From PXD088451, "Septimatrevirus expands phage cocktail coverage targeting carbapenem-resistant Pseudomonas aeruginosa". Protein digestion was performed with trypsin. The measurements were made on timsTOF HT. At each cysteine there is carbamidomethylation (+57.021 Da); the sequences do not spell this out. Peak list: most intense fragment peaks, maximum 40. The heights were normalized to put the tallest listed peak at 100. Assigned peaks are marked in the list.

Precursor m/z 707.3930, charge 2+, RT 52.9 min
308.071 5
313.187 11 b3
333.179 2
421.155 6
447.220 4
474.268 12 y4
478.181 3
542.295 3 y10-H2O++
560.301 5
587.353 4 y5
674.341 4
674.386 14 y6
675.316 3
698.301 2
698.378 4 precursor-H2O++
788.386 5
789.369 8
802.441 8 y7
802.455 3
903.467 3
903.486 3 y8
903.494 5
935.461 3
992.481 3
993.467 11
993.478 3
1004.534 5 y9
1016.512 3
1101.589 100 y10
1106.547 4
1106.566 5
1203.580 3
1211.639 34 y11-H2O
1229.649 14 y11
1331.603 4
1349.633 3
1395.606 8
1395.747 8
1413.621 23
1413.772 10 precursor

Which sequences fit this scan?
1. IAQPTTQSLGELR - 0.99
Apparently also in the isolation window: CM[Oxidation]LGFNNINDAK/2 at m/z 706.81, with 308.071 is b2, 333.179 is y3, 421.155 is b3, 447.220 is y4, 478.181 is b4, 560.301 is y5, 788.386 is y7, 935.461 is y8, 992.481 is y9